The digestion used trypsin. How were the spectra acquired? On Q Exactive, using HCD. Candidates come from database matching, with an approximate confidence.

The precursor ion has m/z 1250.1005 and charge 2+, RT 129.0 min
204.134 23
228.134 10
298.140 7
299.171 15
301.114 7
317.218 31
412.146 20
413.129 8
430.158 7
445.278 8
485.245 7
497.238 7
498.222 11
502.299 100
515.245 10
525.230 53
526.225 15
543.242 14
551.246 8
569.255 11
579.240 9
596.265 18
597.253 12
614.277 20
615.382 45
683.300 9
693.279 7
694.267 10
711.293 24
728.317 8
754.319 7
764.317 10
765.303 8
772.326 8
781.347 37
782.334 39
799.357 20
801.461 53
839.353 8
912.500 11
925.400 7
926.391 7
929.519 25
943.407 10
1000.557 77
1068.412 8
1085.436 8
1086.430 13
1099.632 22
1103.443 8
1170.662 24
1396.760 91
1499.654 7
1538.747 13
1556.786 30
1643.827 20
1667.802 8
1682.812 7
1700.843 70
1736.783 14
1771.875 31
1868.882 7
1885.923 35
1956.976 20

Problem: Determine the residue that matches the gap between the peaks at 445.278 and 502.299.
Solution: Gap 57.021: glycine (G), residue mass 57.021.

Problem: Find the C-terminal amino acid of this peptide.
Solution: Lysine, K.

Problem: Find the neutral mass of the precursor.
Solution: Result 2498.186 Da; calc: (m/z − 1.00728) × 2.

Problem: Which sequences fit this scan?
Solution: EGENLANAGSC[Carbamidomethyl]PEAVAQWIGQLGK
Estimated probability: 0.99

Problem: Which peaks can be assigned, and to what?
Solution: 204.134 is y2; 228.134 is NL internal; 298.140 is PEA internal; 299.171 is NLA internal; 301.114 is GEN internal; 317.218 is y3; 412.146 is b4-H2O; 413.129 is b4-NH3; 430.158 is b4; 445.278 is y4; 502.299 is y5; 515.245 is a5; 525.230 is b5-H2O; 543.242 is b5; 596.265 is b6-H2O; 597.253 is b6-NH3; 614.277 is b6; 615.382 is y6; 711.293 is b7-NH3; 728.317 is b7; 781.347 is b8-H2O; 782.334 is b8-NH3; 799.357 is b8; 801.461 is y7; 839.353 is b9-NH3; 912.500 is y8-NH3; 925.400 is b10-H2O; 926.391 is b10-NH3; 929.519 is y8; 943.407 is b10; 1000.557 is y9; 1085.436 is b11-H2O; 1099.632 is y10; 1103.443 is b11; 1170.662 is y11; 1396.760 is y13; 1499.654 is b15; 1556.786 is y14; 1643.827 is y15; 1700.843 is y16; 1771.875 is y17; 1868.882 is y18-NH3; 1885.923 is y18; 1956.976 is y19

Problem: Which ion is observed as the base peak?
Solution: That peak, m/z 502.299, is y5: the last 5 residues (GQLGK), charge 1+.

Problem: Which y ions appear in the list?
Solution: y2, y3, y4, y5, y6, y7, y8, y9, y10, y11, y13, y14, y15, y16, y17, y18 and y19.